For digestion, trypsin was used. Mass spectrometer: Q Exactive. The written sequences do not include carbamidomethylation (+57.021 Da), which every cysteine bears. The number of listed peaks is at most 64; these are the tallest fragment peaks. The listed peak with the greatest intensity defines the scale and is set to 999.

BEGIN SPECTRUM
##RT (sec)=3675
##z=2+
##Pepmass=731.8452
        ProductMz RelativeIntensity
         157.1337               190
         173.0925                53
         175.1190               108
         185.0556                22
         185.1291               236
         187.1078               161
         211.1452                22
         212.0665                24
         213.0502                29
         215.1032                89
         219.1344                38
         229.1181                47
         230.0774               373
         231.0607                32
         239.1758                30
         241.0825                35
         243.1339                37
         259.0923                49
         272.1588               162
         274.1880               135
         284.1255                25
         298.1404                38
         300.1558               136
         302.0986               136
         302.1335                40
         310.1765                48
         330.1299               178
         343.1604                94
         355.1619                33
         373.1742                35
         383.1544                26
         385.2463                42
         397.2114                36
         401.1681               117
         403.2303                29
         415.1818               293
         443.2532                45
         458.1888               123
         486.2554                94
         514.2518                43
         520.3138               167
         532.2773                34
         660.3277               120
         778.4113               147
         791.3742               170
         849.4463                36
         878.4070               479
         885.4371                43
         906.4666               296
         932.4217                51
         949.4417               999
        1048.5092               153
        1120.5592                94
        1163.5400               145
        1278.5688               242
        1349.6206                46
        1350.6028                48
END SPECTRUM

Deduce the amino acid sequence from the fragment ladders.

At charge 2+, a precursor m/z of 731.8452 gives a neutral mass of 1461.676 Da.

y-ion ladder, read starting at the C-terminus, from H2O plus a proton (19.018):
y1 175.1190: +156.1012 = R
y2 274.1880: +99.0690 = V
y3 403.2303: +129.0423 = E
y4 532.2773: +129.0470 = E
y5 660.3277: +128.0504 = Q
y6 791.3742: +131.0465 = M
y7 878.4070: +87.0328 = S
y8 949.4417: +71.0347 = A
y9 1048.5092: +99.0675 = V
y10 1163.5400: +115.0308 = D
y11 1278.5688: +115.0288 = D
From the end of the y ladder to the whole peptide (MH+): 184.11 = a gap (could be A + L/I, in either order)

b ions read from the N-terminal end; the starting point is a proton (1.007):
b2 185.1291: +184.1218 = a gap (could be A + L/I, in either order)
b3 300.1558: +115.0267 = D
b4 415.1818: +115.0260 = D
b5 514.2518: +99.0700 = V

Partial sequence: (184.1218 Da)DDVASMQEEVR.

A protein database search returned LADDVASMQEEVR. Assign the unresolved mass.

184.1218: LA, 184.121 by calculation
Total: 1461.677 Da calculated, 1461.676 Da from the precursor.

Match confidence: 0.99
Identified fragments:
  175.1190 y1+
  274.1880 y2+
  403.2303 y3+
  532.2773 y4+
  660.3277 y5+
  791.3742 y6+
  878.4070 y7+
  949.4417 y8+
  1048.5092 y9+
  1163.5400 y10+
  1278.5688 y11+
  185.1291 b2+
  300.1558 b3+
  415.1818 b4+
  514.2518 b5+
  932.4217 y8-NH3+
  157.1337 a2+
  272.1588 a3+
  486.2554 a5+
  187.1078 int. DV-CO
  215.1032 int. DV
  229.1181 int. EV
  231.0607 int. DD
  241.0825 int. EE-H2O
  259.0923 int. EE
  302.0986 int. ADD
  330.1299 int. DDV
  373.1742 int. DVAS
  401.1681 int. ADDV
Further peaks fit a co-eluting peptide: DNIDVGAGGGSPLYK (2+), giving b2+ 230.0774, y2+ 310.1765, b3+ 343.1604, b4+ 458.1888, y4+ 520.3138, y8+ 778.4113, y9+ 849.4463, y10+ 906.4666, y12+ 1120.5592